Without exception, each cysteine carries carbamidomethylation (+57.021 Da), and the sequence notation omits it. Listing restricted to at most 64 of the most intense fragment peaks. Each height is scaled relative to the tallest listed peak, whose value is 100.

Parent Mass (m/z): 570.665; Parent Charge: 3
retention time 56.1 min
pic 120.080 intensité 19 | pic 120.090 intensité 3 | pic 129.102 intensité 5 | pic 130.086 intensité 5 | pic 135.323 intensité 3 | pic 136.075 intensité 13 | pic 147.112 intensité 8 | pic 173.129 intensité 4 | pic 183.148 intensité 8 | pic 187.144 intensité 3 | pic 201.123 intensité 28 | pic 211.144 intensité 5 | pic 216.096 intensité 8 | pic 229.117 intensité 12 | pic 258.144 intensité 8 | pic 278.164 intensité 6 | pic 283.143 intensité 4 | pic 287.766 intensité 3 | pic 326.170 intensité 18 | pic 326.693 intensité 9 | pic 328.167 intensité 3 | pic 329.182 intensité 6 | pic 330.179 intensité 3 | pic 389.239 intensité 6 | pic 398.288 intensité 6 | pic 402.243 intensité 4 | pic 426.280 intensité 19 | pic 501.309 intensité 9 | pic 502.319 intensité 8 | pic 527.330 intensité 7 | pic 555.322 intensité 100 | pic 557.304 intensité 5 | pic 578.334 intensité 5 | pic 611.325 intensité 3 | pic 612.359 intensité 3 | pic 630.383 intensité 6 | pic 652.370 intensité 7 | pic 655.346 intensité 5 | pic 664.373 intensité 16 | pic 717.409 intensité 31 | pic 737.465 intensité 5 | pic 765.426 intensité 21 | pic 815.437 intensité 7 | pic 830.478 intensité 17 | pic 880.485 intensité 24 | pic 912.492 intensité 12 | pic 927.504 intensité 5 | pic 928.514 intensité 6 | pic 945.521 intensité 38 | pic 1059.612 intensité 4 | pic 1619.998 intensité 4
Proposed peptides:
1. RIGVEPLDLSQLLEK (0.99)
Elemental formula: C76H132N20O24
Calculated monoisotopic mass: 1708.9723 Da
Bond coverage: 10 of 14
Source protein: Regulator of spindle assembly protein 2 (rsa-2, G5EFV3)
Location: 451-465
Protein's organism: Caenorhabditis elegans
Neutral mass: 1708.973 Da
Residues whose order the peaks leave open: R1-V4, L13-E14
Ions assigned: 129.10 y1-H2O; 130.09 y1-NH3; 147.11 y1; 173.13 LS-CO internal; 183.15 PL-CO internal; 201.12 LS internal; 211.14 PL internal; 216.10 SQ internal; 229.12 VE internal; 258.14 y2-H2O; 278.16 b5++; 326.17 VEP internal; 326.69 b6++; 329.18 LSQ internal; 389.24 y3; 398.29 a4; 426.28 b4; 502.32 y4; 527.33 a5; 555.32 b5; 578.33 y10++; 612.36 y5-H2O; 630.38 y5; 652.37 b6; 717.41 y6; 880.49 b8; 927.50 y8-H2O; 945.52 y8

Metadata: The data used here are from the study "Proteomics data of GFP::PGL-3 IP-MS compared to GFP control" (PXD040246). Organism(s): Caenorhabditis elegans. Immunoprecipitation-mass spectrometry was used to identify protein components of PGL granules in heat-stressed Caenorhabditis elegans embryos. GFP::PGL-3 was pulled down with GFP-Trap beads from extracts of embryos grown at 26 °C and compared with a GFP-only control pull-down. Experimental condition: material: embryos; treatment: heat stress (26 °C); extract: GFP-Trap immunoprecipitation. Peptides were generated by digestion with trypsin. The mass spectrometer used was Orbitrap Exploris 480, with HCD as the fragmentation method.